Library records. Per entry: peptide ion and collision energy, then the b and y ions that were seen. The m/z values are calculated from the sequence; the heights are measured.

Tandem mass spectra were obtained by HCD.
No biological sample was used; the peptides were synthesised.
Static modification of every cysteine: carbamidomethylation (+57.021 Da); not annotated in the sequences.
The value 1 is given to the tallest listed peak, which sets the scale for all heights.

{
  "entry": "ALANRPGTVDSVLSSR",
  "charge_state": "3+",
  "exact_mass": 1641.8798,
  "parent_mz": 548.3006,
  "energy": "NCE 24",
  "peaks": [[175.119,0.004,"y1"],[185.128,0.146,"b2"],[231.637,0.007,"y4++"],[256.166,0.021,"b3"],[262.151,0.010,"y2"],[263.658,0.003,"b5++"],[281.171,0.005,"y5++"],[312.185,0.001,"b6++"],[324.687,0.005,"y6++"],[340.696,0.002,"b7++"],[349.183,0.080,"y3"],[370.208,0.003,"b4"],[382.201,0.008,"y7++"],[391.219,0.019,"b8++"],[440.754,0.021,"b9++"],[462.267,0.187,"y4"],[482.259,0.001,"y9++"],[498.267,0.030,"b10++"],[526.310,0.023,"b5"],[541.783,0.047,"b11++"],[559.296,0.023,"y11++"],[561.336,0.035,"y5"],[591.317,0.022,"b12++"],[637.347,0.017,"y12++"],[647.859,0.012,"b13++"],[648.367,0.062,"y6"],[680.384,0.006,"b7"],[691.375,0.005,"b14++"],[694.368,0.140,"y13++"],[729.887,1.000,"y14++"],[763.394,0.094,"y7"],[781.432,0.026,"b8"],[786.429,0.028,"y15++"],[862.463,0.007,"y8"],[880.500,0.014,"b9"],[995.527,0.008,"b10"],[1082.559,0.012,"b11"],[1117.585,0.004,"y11"],[1181.627,0.007,"b12"]]
}

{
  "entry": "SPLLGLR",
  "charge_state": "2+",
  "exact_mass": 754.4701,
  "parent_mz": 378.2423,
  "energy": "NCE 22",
  "peaks": [[175.119,0.036,"y1"],[185.092,0.302,"b2"],[229.658,0.001,"y4++"],[286.200,0.070,"y5++"],[288.203,0.027,"y2"],[298.176,0.305,"b3"],[334.726,1.000,"y6++"],[345.224,0.661,"y3"],[411.260,0.101,"b4"],[458.309,0.638,"y4"],[468.282,0.011,"b5"],[571.393,0.541,"y5"],[581.366,0.010,"b6"],[668.445,0.035,"y6"]]
}

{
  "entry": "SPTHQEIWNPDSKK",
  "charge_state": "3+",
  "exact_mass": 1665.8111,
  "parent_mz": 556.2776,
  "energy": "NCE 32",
  "peaks": [[147.113,0.115,"y1"],[185.092,0.083,"b2"],[212.103,0.021,"b4++"],[275.208,0.045,"y2"],[276.132,0.034,"b5++"],[287.663,0.326,"y5++"],[340.654,0.158,"b6++"],[344.685,0.045,"y6++"],[362.240,0.183,"y3"],[397.196,0.034,"b7++"],[423.199,0.046,"b4"],[437.725,0.035,"y7++"],[477.267,0.115,"y4"],[490.235,0.078,"b8++"],[494.267,0.017,"y8++"],[547.257,0.074,"b9++"],[551.257,0.110,"b5"],[574.320,1.000,"y5"],[622.817,0.015,"y10++"],[680.300,0.517,"b6"],[688.362,0.380,"y6"],[691.347,0.018,"y11++"],[741.870,0.046,"y12++"],[793.384,0.549,"b7"],[874.442,0.203,"y7"],[979.463,0.107,"b8"],[987.526,0.027,"y8"],[1093.506,0.050,"b9"],[1116.568,0.021,"y9"]]
}

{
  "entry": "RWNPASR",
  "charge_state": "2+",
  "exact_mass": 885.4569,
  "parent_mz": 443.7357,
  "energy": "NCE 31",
  "peaks": [[175.119,1.000,"y1"],[277.645,0.087,"b4++"],[430.241,0.232,"y4"],[457.231,0.402,"b3"],[544.284,0.241,"y5"],[625.320,0.215,"b5"],[712.353,0.199,"b6"],[730.363,0.445,"y6"]]
}

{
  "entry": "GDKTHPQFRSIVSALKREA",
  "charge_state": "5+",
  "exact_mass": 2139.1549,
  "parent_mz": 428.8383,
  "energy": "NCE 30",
  "peaks": [[173.056,0.125,"b2"],[252.150,0.086,"y4++"],[270.132,0.177,"b5++"],[301.151,0.038,"b3"],[308.692,0.145,"y5++"],[344.211,0.093,"y6++"],[356.518,0.026,"b9+++"],[375.199,0.323,"y3"],[385.528,0.034,"b10+++"],[387.727,0.196,"y7++"],[402.198,0.086,"b4"],[423.223,0.127,"b11+++"],[437.261,0.109,"y8++"],[456.246,0.075,"b12+++"],[459.605,0.174,"y12+++"],[485.256,0.177,"b13+++"],[502.291,0.407,"y13+++"],[503.294,0.974,"y4"],[508.935,0.047,"b14+++"],[534.642,1.000,"y14+++"],[537.319,0.028,"y10++"],[539.257,0.315,"b5"],[577.789,0.027,"b10++"],[580.329,0.143,"y15+++"],[614.011,0.053,"y16+++"],[616.378,0.320,"y5"],[634.331,0.110,"b11++"],[641.362,0.055,"b17+++"],[683.865,0.075,"b12++"],[684.376,0.066,"b18+++"],[687.415,0.156,"y6"],[688.904,0.119,"y12++"],[727.381,0.153,"b13++"],[752.933,0.169,"y13++"],[762.900,0.040,"b14++"],[774.447,0.261,"y7"],[801.460,0.187,"y14++"],[873.515,0.046,"y8"]]
}

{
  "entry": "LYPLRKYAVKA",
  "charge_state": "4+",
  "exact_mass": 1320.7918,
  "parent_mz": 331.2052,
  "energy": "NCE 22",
  "peaks": [[218.150,0.028,"y2"],[276.163,0.010,"y5++"],[277.155,0.024,"b2"],[317.218,0.017,"y3"],[349.222,1.000,"y9+++"],[388.255,0.017,"y4"],[403.577,0.464,"y10+++"],[418.261,0.016,"y7++"],[474.803,0.132,"y8++"],[523.329,0.306,"y9++"],[551.319,0.007,"y5"]]
}

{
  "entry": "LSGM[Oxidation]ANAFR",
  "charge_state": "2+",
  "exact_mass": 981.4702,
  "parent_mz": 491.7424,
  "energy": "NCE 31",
  "peaks": [[175.119,0.285,"y1"],[201.123,0.392,"b2"],[258.145,0.057,"b3"],[322.187,0.129,"y2"],[363.174,0.136,"y6++"],[391.684,0.100,"y7++"],[393.224,0.240,"y3"],[435.200,0.179,"y8++"],[507.267,0.450,"y4"],[578.305,1.000,"y5"],[725.340,0.191,"y6"],[782.361,0.824,"y7"],[869.393,0.859,"y8"]]
}

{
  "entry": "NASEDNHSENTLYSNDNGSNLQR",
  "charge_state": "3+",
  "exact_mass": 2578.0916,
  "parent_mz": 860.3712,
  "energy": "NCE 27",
  "peaks": [[175.119,0.185,"y1"],[186.087,0.259,"b2"],[273.119,0.030,"b3"],[303.178,0.205,"y2"],[394.704,0.006,"y7++"],[416.262,0.122,"y3"],[452.218,0.014,"y8++"],[509.239,0.041,"y9++"],[517.189,0.020,"b5"],[530.305,0.140,"y4"],[549.708,0.118,"b10++"],[552.755,0.089,"y10++"],[600.232,0.738,"b11++"],[631.232,0.039,"b6"],[634.287,0.302,"y11++"],[656.774,0.220,"b12++"],[674.358,0.422,"y6"],[690.829,0.036,"y12++"],[738.305,0.090,"b13++"],[768.291,0.049,"b7"],[781.821,0.055,"b14++"],[788.401,0.422,"y7"],[896.356,0.045,"b16++"],[903.428,0.426,"y8"],[953.378,0.013,"b17++"],[981.888,0.013,"b18++"],[984.365,0.097,"b9"],[1017.471,0.430,"y9"],[1031.962,0.024,"y18++"],[1089.476,0.060,"y19++"],[1098.408,0.115,"b10"],[1104.503,1.000,"y10"],[1138.968,0.017,"b21++"],[1153.997,0.031,"y20++"],[1197.513,0.137,"y21++"],[1199.456,0.263,"b11"],[1267.566,0.644,"y11"],[1312.540,0.337,"b12"],[1380.650,0.054,"y12"],[1475.603,0.157,"b13"],[1562.635,0.023,"b14"]]
}